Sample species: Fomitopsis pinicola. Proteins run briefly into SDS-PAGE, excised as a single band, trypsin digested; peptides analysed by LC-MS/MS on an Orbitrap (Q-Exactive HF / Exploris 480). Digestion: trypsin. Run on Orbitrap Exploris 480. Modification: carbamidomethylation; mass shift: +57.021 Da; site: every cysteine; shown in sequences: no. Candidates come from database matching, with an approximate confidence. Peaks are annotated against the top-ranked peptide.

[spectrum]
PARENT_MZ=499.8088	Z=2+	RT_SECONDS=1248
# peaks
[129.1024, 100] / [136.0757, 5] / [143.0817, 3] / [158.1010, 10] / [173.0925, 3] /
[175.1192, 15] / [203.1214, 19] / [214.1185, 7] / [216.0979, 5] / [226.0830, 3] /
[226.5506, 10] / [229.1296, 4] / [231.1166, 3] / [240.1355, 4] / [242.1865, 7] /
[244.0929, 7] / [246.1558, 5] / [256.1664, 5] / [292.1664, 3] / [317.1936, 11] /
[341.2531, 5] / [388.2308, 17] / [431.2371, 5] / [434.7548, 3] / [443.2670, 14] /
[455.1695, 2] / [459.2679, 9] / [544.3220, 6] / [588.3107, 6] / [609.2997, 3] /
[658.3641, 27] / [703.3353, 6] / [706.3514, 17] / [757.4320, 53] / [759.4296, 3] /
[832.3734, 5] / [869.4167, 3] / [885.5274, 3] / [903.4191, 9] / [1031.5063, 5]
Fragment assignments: 175.1192 y1 +R; 246.1558 y2 +A; 431.2371 y4 +AN; 544.3220 y5 +L; 658.3641 y6 +N; 757.4320 y7 +V; 885.5274 y8 +K; 443.2670 y8²⁺; 242.1865 b2 +IK; 341.2531 b3 +V; 229.1296 y2-NH3; 434.7548 y8-NH3²⁺
Peptide matches:
- IKVNLANAR	confident, 98%
Molecular formula: C43H79N15O12 | Monoisotopic mass: 997.6033 Da | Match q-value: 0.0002